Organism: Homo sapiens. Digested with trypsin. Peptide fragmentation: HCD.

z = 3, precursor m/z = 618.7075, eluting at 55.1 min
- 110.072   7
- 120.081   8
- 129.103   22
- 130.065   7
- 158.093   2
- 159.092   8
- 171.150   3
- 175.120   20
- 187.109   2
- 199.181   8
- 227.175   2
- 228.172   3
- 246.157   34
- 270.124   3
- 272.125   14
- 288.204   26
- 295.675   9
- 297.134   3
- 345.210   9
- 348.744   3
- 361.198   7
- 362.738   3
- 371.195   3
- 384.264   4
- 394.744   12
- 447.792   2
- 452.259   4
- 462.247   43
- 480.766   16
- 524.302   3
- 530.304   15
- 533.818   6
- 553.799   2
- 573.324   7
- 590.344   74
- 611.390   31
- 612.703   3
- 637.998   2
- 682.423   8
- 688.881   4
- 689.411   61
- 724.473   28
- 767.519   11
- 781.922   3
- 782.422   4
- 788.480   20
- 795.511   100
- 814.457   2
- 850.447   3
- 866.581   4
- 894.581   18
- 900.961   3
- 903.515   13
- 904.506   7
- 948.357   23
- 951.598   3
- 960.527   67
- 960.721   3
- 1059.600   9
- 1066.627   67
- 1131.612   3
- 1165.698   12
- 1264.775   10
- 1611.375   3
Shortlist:
#1 LIRIDLAVGDVVKTWR [99%]
Elemental formula: C85H144N24O22
Calculated monoisotopic mass: 1853.0887 Da
Intensity explained: 78%
Cleavages seen: 12 of 15
Measured neutral mass: 1853.101 Da
Order not shown by the fragments: R3-D5
Marked peaks: 795.511 b7+; 590.344 y4+; 1066.627 b10+; 960.527 y8+; 689.411 y5+; 462.247 y3+; 611.390 b5+; 724.473 b6+; 175.120 y1+; 788.480 y6+; 894.581 b8+; 480.766 y8++; 530.304 y9++; 272.125 int VGD; 903.515 y7+; 1165.698 b11+; 394.744 y6++; 767.519 a7+; 1264.775 b12+; 1059.600 y9+; 345.210 y5++; 295.675 y4++; 159.092 immonium W; 199.181 a2+; 361.198 y2+; 533.818 b10++; 866.581 a8+; 452.259 y7++; 951.598 b9+; 612.703 p-H2O+++; 228.172 int VK; 371.195 int VGDV; 362.738 b6++; 447.792 b8++; 227.175 b2+; 158.093 y1-NH3+